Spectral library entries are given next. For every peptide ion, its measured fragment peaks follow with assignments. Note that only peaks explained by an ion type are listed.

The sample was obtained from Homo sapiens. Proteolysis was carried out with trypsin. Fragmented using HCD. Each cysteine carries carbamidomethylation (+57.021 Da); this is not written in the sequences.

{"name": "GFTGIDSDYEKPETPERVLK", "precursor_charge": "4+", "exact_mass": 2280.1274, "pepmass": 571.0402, "msms": [[120.081, 70, "Imm-F"], [129.102, 33, "y1-H2O"], [130.086, 8, "y1-NH3"], [131.082, 6, "int TG-CO"], [136.076, 16, "Imm-Y"], [143.118, 38, "int GI-CO"], [147.113, 9, "y1"], [159.076, 11, "int TG"], [171.113, 12, "int GI"], [177.102, 100, "a2"], [205.097, 31, "b2"], [227.103, 5, "int PE"], [229.118, 7, "int ID"], [286.140, 5, "int GID"], [306.145, 8, "b3"], [318.093, 6, "int DSD"], [345.155, 7, "b4-H2O"], [371.234, 10, "y6++"], [421.758, 8, "y7++"], [496.940, 6, "y12+++"], [534.806, 21, "y9++"], [564.293, 6, "y14+++"], [566.537, 17, "parent-H2O++++"], [566.787, 23, "parent-NH3++++"], [598.853, 11, "y10++"], [602.635, 14, "y15+++"], [640.330, 5, "y16+++"], [659.337, 5, "y17+++"], [659.672, 7, "y17+++ isotope"], [663.375, 6, "y11++"], [741.461, 15, "y6"], [744.906, 14, "y12++"], [802.419, 8, "y13++"], [802.920, 9, "y13++ isotope"], [842.508, 6, "y7"], [845.936, 19, "y14++"], [894.444, 6, "y15-H2O++"], [903.449, 42, "y15++"], [1068.606, 24, "y9"]]}
P(correct): 0.99

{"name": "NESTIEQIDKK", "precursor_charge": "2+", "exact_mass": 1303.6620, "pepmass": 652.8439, "msms": [[129.104, 16, "y1-H2O"], [147.114, 17, "y1"], [216.100, 67, "a2"], [226.085, 35, "b2-H2O"], [244.095, 83, "b2"], [275.211, 45, "y2"], [313.117, 14, "b3-H2O"], [331.127, 13, "b3"], [390.239, 23, "y3"], [414.165, 22, "b4-H2O"], [503.323, 13, "y4"], [531.299, 32, "y9++"], [595.822, 17, "y10++"], [631.388, 17, "y5"], [644.333, 23, "parent-NH3++"], [742.421, 11, "y6-H2O"], [760.427, 51, "y6"], [873.512, 39, "y7"], [974.557, 44, "y8"], [1061.593, 100, "y9"]]}
P(correct): 0.99

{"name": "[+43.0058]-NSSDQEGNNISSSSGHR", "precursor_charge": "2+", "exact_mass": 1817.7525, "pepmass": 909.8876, "msms": [[175.120, 17, "y1"], [369.200, 8, "y3"], [456.231, 10, "y4"], [543.264, 11, "y5"], [575.210, 6, "b5"], [630.291, 25, "y6"], [678.305, 8, "y13-NH3++"], [678.803, 11, "y13-NH3++ isotope"], [686.811, 9, "y13++"], [717.326, 88, "y7"], [787.843, 21, "y15++"], [822.361, 10, "y16-H2O++"], [822.839, 9, "b16++"], [830.411, 23, "y8"], [831.362, 47, "y16++"], [901.371, 100, "parent-NH3++"], [944.456, 13, "y9"], [971.357, 8, "b9-H2O"], [1058.481, 8, "y10"], [1115.511, 58, "y11"], [1244.559, 31, "y12"]]}
P(correct): 0.99